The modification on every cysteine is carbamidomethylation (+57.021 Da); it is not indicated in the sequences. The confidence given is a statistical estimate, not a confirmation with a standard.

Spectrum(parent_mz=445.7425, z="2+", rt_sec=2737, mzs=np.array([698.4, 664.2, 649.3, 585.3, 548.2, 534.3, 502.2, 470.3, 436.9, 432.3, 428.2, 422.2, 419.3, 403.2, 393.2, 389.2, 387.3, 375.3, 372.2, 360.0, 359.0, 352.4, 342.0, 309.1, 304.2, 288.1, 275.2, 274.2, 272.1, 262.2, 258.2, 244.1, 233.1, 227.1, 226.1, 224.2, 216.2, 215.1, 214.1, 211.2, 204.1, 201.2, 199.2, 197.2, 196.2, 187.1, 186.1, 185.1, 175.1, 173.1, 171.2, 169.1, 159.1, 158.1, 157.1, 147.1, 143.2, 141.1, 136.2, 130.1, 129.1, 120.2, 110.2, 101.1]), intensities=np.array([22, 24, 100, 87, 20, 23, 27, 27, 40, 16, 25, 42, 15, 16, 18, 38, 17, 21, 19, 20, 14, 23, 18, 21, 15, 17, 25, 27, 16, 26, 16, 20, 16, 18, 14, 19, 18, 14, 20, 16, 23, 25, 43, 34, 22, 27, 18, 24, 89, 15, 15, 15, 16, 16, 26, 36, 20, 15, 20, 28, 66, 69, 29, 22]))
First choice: GAIDM(+15.99)IVR
ID confidence: fairly high
Runners-up: none found
Modified residues: oxidation on M5; Calculated mass: 889.4691 Da; Precursor error: +1.5 ppm; Matched intensity: 28%; Cleavages seen: 6 of 7; Order taken from the database: G1-A2
Fragment annotation: 101.1 = a2, 129.1 = b2, 157.1 = y1-H2O, 175.1 = y1, 214.1 = a3, 224.2 = b3-H2O, 274.2 = y2, 387.3 = y3, 436.9 = prec-H2O++, 534.3 = y4, 649.3 = y5, 698.4 = b7-H2O

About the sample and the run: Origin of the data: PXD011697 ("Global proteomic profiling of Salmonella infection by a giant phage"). Species: Salmonella phage SPN3US. The proteins had been digested by trypsin. Data acquired on Orbitrap Fusion Lumos. Fragments were measured at unit resolution, so match them within 0.5 m/z.